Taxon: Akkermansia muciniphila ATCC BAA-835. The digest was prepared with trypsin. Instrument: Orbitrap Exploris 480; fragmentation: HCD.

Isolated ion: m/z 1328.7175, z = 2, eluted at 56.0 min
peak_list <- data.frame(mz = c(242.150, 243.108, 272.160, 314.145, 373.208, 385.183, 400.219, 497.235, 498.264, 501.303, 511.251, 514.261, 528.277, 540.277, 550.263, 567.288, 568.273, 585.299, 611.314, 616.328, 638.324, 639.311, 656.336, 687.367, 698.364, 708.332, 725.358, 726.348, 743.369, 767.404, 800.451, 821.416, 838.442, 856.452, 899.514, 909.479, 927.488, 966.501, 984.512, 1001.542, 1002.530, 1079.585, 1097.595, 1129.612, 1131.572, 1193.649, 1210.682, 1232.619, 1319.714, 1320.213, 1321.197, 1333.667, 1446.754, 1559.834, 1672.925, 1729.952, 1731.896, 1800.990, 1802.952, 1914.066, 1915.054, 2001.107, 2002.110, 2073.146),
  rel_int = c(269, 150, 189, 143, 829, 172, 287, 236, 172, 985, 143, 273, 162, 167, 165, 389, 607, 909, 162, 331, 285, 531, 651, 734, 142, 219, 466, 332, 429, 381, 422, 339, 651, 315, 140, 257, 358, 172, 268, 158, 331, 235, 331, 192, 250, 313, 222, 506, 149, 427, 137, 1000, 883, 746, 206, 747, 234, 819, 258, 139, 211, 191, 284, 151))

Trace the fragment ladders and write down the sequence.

Precursor record: m/z 1328.7175 | charge 2+ | neutral mass 2655.420 Da.

The y ions, taken from the C-terminus, build up from water plus a proton (19.018):
y ion 373.208: +354.190 = a gap that this step does not resolve
y ion 501.303: +128.095 = K
y ion 616.328: +115.025 = D
y ion 687.367: +71.039 = A
y ion 800.451: +113.084 = L/I
y ion 899.514: +99.063 = V
y ion 1002.530: +103.016 = C
y ion 1131.572: +129.042 = E
y ion 1232.619: +101.047 = T
y ion 1333.667: +101.048 = T
y ion 1446.754: +113.087 = L/I
y ion 1559.834: +113.080 = L/I
y ion 1672.925: +113.091 = L/I
y ion 1729.952: +57.027 = G
y ion 1800.990: +71.038 = A
y ion 1914.066: +113.076 = L/I
y ion 2001.107: +87.041 = S
MH+ exceeds the last y ion by 655.32, corresponding to a gap that this step does not resolve

b ladder, read from the N-terminal end, beginning with a proton (1.007):
b ion 272.160: +271.153 = a gap that this step does not resolve
b ion 400.219: +128.059 = Q
b ion 514.261: +114.042 = N
b ion 585.299: +71.038 = A
b ion 656.336: +71.037 = A
b ion 743.369: +87.033 = S
b ion 856.452: +113.083 = L/I
b ion 927.488: +71.036 = A
b ion 984.512: +57.024 = G
b ion 1097.595: +113.083 = L/I
b ion 1210.682: +113.087 = L/I

That gives [gap 271.153]QNAASLAGLLLTTECVLADK[gap 354.190]; these steps do not settle the rest. Any L could be I.

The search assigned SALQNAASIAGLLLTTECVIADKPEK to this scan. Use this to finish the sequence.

The gap of 271.153 is SAL, calculated 271.153.
The gap of 354.190 is PEK, calculated 354.190.
Peptide mass: 2655.415 Da (calculated).

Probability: 99%
Peak assignments: {"373.21": "y3", "501.30": "y4", "616.33": "y5", "687.37": "y6", "800.45": "y7", "899.51": "y8", "1002.53": "y9", "1131.57": "y10", "1232.62": "y11", "1333.67": "y12", "1446.75": "y13", "1559.83": "y14", "1672.93": "y15", "1729.95": "y16", "1800.99": "y17", "1914.07": "y18", "2001.11": "y19", "272.16": "b3", "400.22": "b4", "514.26": "b5", "585.30": "b6", "656.34": "b7", "743.37": "b8", "856.45": "b9", "927.49": "b10", "984.51": "b11", "1097.60": "b12", "1210.68": "b13", "497.24": "b5-17", "567.29": "b6-18", "568.27": "b6-17", "638.32": "b7-18", "639.31": "b7-17", "725.36": "b8-18", "726.35": "b8-17", "838.44": "b9-18", "909.48": "b10-18", "966.50": "b11-18", "1079.59": "b12-18", "1193.65": "b13-17", "1319.71": "precursor-18(2+)", "1320.21": "precursor-17(2+)", "242.15": "internal LQ", "243.11": "internal QN", "314.15": "internal QNA", "385.18": "internal QNAA", "1915.05": "y18 13C", "2002.11": "y19 13C"}